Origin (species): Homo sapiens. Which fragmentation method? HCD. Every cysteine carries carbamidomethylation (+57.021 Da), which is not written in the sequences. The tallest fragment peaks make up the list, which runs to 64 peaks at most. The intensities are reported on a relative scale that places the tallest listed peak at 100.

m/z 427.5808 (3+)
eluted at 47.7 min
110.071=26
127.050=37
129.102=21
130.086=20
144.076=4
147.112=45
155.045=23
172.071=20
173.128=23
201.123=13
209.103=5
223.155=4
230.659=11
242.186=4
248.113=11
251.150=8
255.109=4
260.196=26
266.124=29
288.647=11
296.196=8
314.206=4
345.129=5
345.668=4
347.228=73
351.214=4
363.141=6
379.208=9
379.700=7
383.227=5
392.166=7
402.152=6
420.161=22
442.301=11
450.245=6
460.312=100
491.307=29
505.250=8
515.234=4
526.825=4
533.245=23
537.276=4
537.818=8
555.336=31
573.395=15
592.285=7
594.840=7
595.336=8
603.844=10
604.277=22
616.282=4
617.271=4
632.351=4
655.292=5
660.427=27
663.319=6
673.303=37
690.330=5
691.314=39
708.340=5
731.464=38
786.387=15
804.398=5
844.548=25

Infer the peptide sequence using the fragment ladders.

The neutral mass calculated from the precursor m/z 427.5808 and charge 3+ is 1279.721 Da.

y ladder (C-terminus first), start = water + proton (19.018):
y1 147.112: +128.094 = K
y2 260.196: +113.084 = L/I
y3 347.228: +87.032 = S
y4 460.312: +113.084 = L/I
y5 573.395: +113.083 = L/I
y6 660.427: +87.032 = S
y7 731.464: +71.037 = A
y8 844.548: +113.084 = L/I
What is left from the last y ion to MH+: 436.18 = an open gap

b ladder, starting at 1.007 for a proton, read from the N-terminus:
b2 172.071: +171.064 = a gap that may be G + N (this step gives no order)
b? 708.340: +536.269 = an open gap

From b 172.071, y 844.548 and the neutral mass: 265.12 = a gap that may be H + Q (this step gives no order)

Combined: <171.064><265.12>LASLLSLK. These steps give only the mass of each gap. Each L may be isoleucine.

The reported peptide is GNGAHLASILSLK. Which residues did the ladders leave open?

171.064 = GN (calculated 171.064)
265.12 = GAH (calculated 265.117)
Calculated mass 1279.725 Da; observed 1279.721 Da.

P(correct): 99%
Peak assignments: 460.312 [y4], 347.228 [y3], 147.112 [y1], 691.314 [b8-NH3], 731.464 [y7], 555.336 [y11(2+)], 266.124 [int(GAH)], 491.307 [y9(2+)], 660.427 [y6], 260.196 [y2], 110.071 [immonium H], 844.548 [y8], 533.245 [b6-NH3], 173.128 [int(SI-CO)], 155.045 [b2-NH3], 420.161 [b5-NH3], 604.277 [b7-NH3], 129.102 [y1-H2O], 172.071 [b2], 130.086 [y1-NH3], 573.395 [y5], 201.123 [int(SI)], 230.659 [y4(2+)], 442.301 [y4-H2O], 603.844 [y12-NH3(2+)], 379.208 [int(GAHL)], 251.150 [int(HL)], 296.196 [int(SIL-H2O)], 708.340 [b8], 804.398 [b9-NH3], 690.330 [b8-H2O], 209.103 [int(AH)], 223.155 [int(HL-CO)], 242.186 [y2-H2O], 314.206 [int(SIL)], 345.668 [b8-H2O(2+)], 526.825 [y10(2+)], 144.076 [a2]